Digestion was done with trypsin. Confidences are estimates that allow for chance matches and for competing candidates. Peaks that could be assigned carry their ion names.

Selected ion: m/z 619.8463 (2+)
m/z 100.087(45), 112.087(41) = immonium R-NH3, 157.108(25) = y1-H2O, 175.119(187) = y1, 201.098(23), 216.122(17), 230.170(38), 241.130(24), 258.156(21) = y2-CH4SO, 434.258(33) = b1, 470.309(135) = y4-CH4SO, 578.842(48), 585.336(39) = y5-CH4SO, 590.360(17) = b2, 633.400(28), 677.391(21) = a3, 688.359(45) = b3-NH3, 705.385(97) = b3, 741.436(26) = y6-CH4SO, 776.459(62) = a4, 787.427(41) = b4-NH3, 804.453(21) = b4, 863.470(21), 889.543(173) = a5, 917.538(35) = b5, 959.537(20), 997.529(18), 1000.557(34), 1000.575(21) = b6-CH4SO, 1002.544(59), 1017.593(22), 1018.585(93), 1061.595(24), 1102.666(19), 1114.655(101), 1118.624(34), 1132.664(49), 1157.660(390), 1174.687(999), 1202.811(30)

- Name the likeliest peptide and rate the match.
  [TMTpro]-ERDVIM[Oxidation]R (99%)

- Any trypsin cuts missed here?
  1, C-terminal to R2.

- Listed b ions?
  b1, b2, b3, b4 and b5.

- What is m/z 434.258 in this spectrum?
  The signal at m/z 434.258 corresponds to b1, namely the first residue (E), charge 1+.